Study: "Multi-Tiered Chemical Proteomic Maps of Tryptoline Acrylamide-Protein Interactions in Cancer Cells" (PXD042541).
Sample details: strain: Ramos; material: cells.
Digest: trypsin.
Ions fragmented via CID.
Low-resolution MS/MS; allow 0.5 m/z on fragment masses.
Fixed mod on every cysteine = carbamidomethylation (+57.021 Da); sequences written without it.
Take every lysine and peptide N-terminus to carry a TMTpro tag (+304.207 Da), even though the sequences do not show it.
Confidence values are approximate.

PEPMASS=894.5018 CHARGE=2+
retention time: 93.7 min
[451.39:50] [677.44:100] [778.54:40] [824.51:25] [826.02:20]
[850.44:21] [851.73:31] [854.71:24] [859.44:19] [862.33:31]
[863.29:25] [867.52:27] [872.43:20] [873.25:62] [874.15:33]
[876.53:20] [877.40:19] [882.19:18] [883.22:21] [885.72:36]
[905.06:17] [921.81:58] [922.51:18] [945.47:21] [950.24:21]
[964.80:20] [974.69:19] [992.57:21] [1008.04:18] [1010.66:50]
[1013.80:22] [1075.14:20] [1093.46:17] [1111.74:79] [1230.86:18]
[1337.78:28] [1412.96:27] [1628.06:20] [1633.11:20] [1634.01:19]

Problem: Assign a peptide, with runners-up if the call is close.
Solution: EGWFSVTPEK
Probability: 0.99

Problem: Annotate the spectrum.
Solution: {"y1": 451.39, "b3 or y3": 677.44, "y4": 778.54, "b4": 824.51, "prec-H2O++": 885.72, "y6": 964.80, "b6-H2O": 992.57, "b6": 1010.66, "y7": 1111.74, "b9": 1337.78}

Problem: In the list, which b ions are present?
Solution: b4, b6 and b9.

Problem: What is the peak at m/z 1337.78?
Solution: The m/z 1337.78 peak is b9, meaning the first 9 residues (EGWFSVTPE), charge 1+.

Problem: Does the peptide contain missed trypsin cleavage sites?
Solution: There are none.

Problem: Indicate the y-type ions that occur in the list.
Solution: y1, y4, y6 and y7.